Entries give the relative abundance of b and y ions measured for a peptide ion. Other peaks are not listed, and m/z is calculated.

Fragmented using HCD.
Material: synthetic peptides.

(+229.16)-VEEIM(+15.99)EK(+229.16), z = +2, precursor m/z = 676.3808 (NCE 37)
329.239=589 [b1]
376.276=629 [y1]
458.281=509 [b2]
505.318=310 [y2]
587.324=999 [b3]
652.354=70 [y3]
700.408=589 [b4]
765.438=50 [y4]
847.443=60 [b5]
894.480=60 [y5]
976.486=50 [b6]
1023.523=110 [y6]

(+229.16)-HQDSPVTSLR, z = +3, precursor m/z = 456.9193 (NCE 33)
175.119=210 [y1]
184.118=60 [b1 2+]
238.645=10 [y4 2+]
248.147=210 [b2 2+]
288.203=50 [y2]
305.661=949 [b3 2+]
336.706=330 [y6 2+]
349.177=490 [b4 2+]
367.229=509 [b1]
375.235=160 [y3]
397.703=220 [b5 2+]
447.238=30 [b6 2+]
476.283=999 [y4]
495.288=100 [b2]
575.351=400 [y5]
610.315=320 [b3]
672.404=819 [y6]
697.347=340 [b4]
759.436=170 [y7]
874.463=70 [y8]

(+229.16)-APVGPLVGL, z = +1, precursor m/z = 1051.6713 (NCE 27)
301.207=230 [b1]
398.260=40 [b2]
497.328=370 [b3]
498.329=50 [y5]
554.350=220 [b4]
555.350=80 [y6]
651.403=20 [b5]
751.471=999 [y8]
764.487=230 [b6]
863.555=769 [b7]
920.577=130 [b8]

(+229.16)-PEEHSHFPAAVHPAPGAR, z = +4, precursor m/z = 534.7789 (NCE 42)
175.119=180 [y1]
200.619=70 [y4 2+]
284.664=50 [y6 2+]
303.178=60 [y3]
316.158=40 [b6 3+]
353.193=60 [y7 2+]
361.687=70 [b4 2+]
400.230=599 [y4]
405.203=50 [b5 2+]
456.266=100 [b2]
471.267=180 [y5]
473.733=350 [b6 2+]
522.291=40 [y11 2+]
547.267=370 [b7 2+]
568.320=999 [y6]
585.308=240 [b3]
595.793=80 [b8 2+]
631.312=240 [b9 2+]
666.830=140 [b10 2+]
705.379=100 [y7]
716.365=30 [b11 2+]
722.367=180 [b4]
804.448=10 [y8]
809.399=200 [b5]
875.485=20 [y9]
946.458=80 [b6]
1043.574=40 [y11]
1093.526=50 [b7]

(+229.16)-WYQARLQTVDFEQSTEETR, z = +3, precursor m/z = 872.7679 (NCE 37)
175.119=400 [y1]
276.167=849 [y2]
405.209=190 [y3]
416.250=410 [b1]
467.758=180 [b5 2+]
534.252=60 [y4]
579.313=210 [b2]
588.330=120 [b7 2+]
635.299=60 [y5]
638.854=70 [b8 2+]
688.388=90 [b9 2+]
707.371=290 [b3]
722.332=160 [y6]
745.901=999 [b10 2+]
778.409=140 [b4]
819.435=200 [b11 2+]
850.390=240 [y7]
883.957=330 [b12 2+]
934.510=90 [b5]
947.986=100 [b13 2+]
979.433=130 [y8]
991.502=80 [b14 2+]
1101.027=80 [y18 2+]
1106.547=60 [b16 2+]
1126.501=440 [y9]
1241.528=110 [y10]

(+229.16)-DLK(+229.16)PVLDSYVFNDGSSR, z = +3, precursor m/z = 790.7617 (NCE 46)
136.073=310 [Y immonium]
175.119=330 [y1]
262.151=80 [y2]
345.197=929 [b1]
349.183=30 [y3]
406.204=999 [y4]
408.273=260 [b3 2+]
456.800=80 [b4 2+]
458.281=250 [b2]
506.334=170 [b5 2+]
521.231=60 [y5]
562.876=80 [b6 2+]
620.389=460 [b7 2+]
635.274=60 [y6]
663.905=140 [b8 2+]
745.437=30 [b9 2+]
782.343=80 [y7]
815.539=70 [b3]
881.411=40 [y8]
1011.660=10 [b5]
1044.474=20 [y9]
1131.506=90 [y10]
1239.771=10 [b7]
1246.533=20 [y11]
1359.618=10 [y12]
1555.739=20 [y14]

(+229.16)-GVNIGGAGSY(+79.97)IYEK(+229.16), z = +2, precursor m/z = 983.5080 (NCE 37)
287.192=410 [b1]
376.276=879 [y1]
386.260=400 [b2]
500.303=999 [b3]
505.318=270 [y2]
613.387=390 [b4]
668.382=420 [y3]
670.409=250 [b5]
727.430=220 [b6]
781.466=190 [y4]
798.467=210 [b7]
855.489=140 [b8]
942.521=130 [b9]
1024.495=70 [y5]
1111.527=60 [y6]
1168.549=180 [y7]
1185.550=80 [b10]
1239.586=60 [y8]
1296.607=100 [y9]
1298.634=40 [b11]
1353.629=180 [y10]
1461.698=60 [b12]
1466.713=70 [y11]
1590.740=60 [b13]

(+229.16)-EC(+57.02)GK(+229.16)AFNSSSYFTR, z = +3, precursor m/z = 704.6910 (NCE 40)
175.119=999 [y1]
276.167=100 [y2]
359.213=340 [b1]
423.235=110 [y3]
467.265=210 [b4 2+]
502.784=250 [b5 2+]
519.243=90 [b2]
576.318=110 [b6 2+]
586.298=50 [y4]
633.339=260 [b7 2+]
676.855=190 [b8 2+]
720.371=190 [b9 2+]
760.362=130 [y6]
763.887=260 [b10 2+]
797.415=100 [y12 2+]
845.419=80 [b11 2+]
847.394=200 [y7]
877.430=140 [y13 2+]
961.437=170 [y8]
969.477=180 [b13 2+]
1108.506=210 [y9]
1179.543=240 [y10]

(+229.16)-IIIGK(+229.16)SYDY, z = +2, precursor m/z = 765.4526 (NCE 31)
343.254=839 [b1]
456.338=859 [b2]
492.355=100 [b5 2+]
535.871=70 [b6 2+]
569.422=150 [b3]
617.402=130 [b7 2+]
626.444=70 [b4]
674.916=999 [b8 2+]
904.461=60 [y5]
961.483=340 [y6]
1074.567=360 [y7]
1187.651=500 [y8]

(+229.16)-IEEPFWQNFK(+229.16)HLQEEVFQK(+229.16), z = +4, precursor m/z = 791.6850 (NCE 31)
252.671=38 [y2 2+]
326.205=90 [y3 2+]
343.254=38 [b1]
376.276=371 [y1]
472.297=51 [b2]
504.334=448 [y2]
601.339=243 [b3]
625.353=26 [y8 2+]
631.033=26 [y11 3+]
639.014=423 [b11 3+]
651.403=922 [y3]
669.047=26 [y12 3+]
676.708=346 [b12 3+]
693.883=102 [y9 2+]
698.392=38 [b4]
711.733=26 [y13 3+]
719.395=448 [b13 3+]
750.471=333 [y4]
762.409=371 [b14 3+]
773.760=38 [y14 3+]
805.423=999 [b15 3+]
838.446=819 [b16 3+]
845.461=397 [b5]
855.134=90 [y16 3+]
872.512=128 [y10 2+]
879.514=192 [y5]
887.469=205 [b17 3+]
889.488=269 [b10 2+]
930.155=102 [b18 3+]
946.046=64 [y11 2+]
958.017=192 [b11 2+]
1003.067=90 [y12 2+]
1008.556=307 [y6]
1014.559=77 [b12 2+]
1031.540=115 [b6]
1067.096=115 [y13 2+]
1078.588=38 [b13 2+]
1136.615=256 [y7]
1143.110=38 [b14 2+]
1159.599=38 [b7]
1160.136=38 [y14 2+]
1207.631=77 [b15 2+]
1249.699=102 [y8]
1257.165=64 [b16 2+]
1273.641=38 [b8]
1386.758=38 [y9]

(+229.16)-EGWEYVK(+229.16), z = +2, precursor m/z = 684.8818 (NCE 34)
359.213=709 [b1]
376.276=999 [y1]
416.234=330 [b2]
475.344=450 [y2]
602.314=460 [b3]
638.407=729 [y3]
731.356=839 [b4]
767.450=480 [y4]
894.419=679 [b5]
953.529=190 [y5]
993.488=569 [b6]
1010.551=779 [y6]

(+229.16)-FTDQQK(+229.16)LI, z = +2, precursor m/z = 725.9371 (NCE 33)
377.239=360 [b1]
478.286=110 [b2]
593.313=899 [b3]
602.444=150 [y3]
603.848=789 [b6 2+]
660.390=999 [b7 2+]
721.372=120 [b4]
730.502=120 [y4]
849.430=100 [b5]
858.561=529 [y5]
973.588=90 [y6]
1074.636=250 [y7]

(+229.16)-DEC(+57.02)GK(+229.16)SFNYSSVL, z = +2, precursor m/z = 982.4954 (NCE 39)
231.170=60 [y2]
345.197=529 [b1]
474.240=190 [b2]
568.298=220 [y5]
634.270=140 [b3]
641.829=270 [b7 2+]
691.292=80 [b4]
698.850=999 [b8 2+]
780.382=340 [b9 2+]
810.400=110 [y12 2+]
823.898=420 [b10 2+]
867.414=220 [b11 2+]
916.948=50 [b12 2+]
1048.550=40 [b5]
1396.693=70 [b8]